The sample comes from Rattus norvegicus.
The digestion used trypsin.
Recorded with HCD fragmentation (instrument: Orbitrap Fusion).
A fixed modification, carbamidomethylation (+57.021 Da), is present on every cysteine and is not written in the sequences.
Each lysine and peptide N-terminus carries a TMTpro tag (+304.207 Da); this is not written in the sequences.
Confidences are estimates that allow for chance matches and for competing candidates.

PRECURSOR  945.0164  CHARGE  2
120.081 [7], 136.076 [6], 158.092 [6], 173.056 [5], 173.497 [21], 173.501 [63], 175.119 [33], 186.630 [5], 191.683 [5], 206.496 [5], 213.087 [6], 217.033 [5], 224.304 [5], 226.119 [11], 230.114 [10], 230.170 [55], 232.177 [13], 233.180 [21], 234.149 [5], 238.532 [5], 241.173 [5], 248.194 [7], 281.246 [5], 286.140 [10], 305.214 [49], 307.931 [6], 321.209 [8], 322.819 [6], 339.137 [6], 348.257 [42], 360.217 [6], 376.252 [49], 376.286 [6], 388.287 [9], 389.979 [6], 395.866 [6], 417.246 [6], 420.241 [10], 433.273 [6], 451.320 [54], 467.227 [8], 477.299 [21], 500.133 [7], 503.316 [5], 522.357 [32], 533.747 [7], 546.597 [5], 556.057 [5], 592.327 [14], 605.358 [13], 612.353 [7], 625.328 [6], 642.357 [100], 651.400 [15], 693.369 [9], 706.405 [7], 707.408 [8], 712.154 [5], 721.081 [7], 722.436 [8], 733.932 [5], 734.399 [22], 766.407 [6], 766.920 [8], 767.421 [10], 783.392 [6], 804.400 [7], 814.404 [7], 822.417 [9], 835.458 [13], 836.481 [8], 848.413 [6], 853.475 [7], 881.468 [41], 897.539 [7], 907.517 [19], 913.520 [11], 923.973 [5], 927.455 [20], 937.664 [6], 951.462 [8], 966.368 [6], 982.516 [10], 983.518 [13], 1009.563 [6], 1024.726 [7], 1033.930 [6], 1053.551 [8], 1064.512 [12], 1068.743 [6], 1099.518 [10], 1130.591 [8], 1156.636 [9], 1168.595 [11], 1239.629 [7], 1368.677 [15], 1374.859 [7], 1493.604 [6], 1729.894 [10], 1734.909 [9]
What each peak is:
451.320: y1 +K
522.357: y2 +A
651.400: y3 +E
722.436: y4 +A
836.481: y5 +N
907.517: y6 +A
376.252: b1 +A
477.299: b2 +T
605.358: b3 +Q
734.399: b4 +E
881.468: b5 +F
982.516: b6 +T
1053.551: b7 +A
348.257: a1
706.405: a4
853.475: a5
120.081: F immonium
305.214: intact tag
Ranking:
#1 ATQEFTANAEAK (prob. 99%)
Chemical formula: C70[13C]14H135N17[15N]4O27
Matched intensity: 32%
Bond coverage: 11 of 11
From protein: N-acetylneuraminate lyase (Npl, Q66H59)
Position in protein: 288-299
Measured neutral mass: 1888.018 Da